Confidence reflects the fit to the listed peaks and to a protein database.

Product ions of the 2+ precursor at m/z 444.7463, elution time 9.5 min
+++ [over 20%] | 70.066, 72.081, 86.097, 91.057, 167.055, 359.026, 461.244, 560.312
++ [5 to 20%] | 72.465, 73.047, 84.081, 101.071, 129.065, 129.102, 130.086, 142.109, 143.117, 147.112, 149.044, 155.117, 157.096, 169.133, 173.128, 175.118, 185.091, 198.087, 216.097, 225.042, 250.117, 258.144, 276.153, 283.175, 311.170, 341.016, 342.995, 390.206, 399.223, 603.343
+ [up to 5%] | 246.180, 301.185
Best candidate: AGSIVAQSR
Conf.: firm
Next best: none close
Modifications: none
Molecular formula: C36H65N13O13
Theoretical neutral mass: 887.4825 Da
Bonds covered: 6 of 8
Protein match: Acetoacetate metabolism regulatory protein AtoC (atoC, A0A0K2GEA7)
Location: 143-151
Species: Nitrospira moscoviensis
Order not shown by the fragments: A1-G2, Q7-S8
Fragment matches: imm(V) at 72.081, imm(L/I) at 86.097, a2 at 101.071, b2 at 129.065, y1 at 175.118, b3-H2O at 198.087, b3 at 216.097, int. GSI at 258.144, b4-H2O at 311.170, y3 at 390.206, y4 at 461.244, y5 at 560.312

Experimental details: Derived from Nitrospira moscoviensis. The sample: run type: fraction series; strain: M-1; genome: NZ_CP011801.1; material: cells; medium: NOB mineral salts medium with nitrite; setting: membrane bioreactor, steady state; extract: soluble protein fraction, high pH reversed-phase fractionated; fraction: high pH fraction 2. enzyme=trypsin. Acquisition was done on Q Exactive.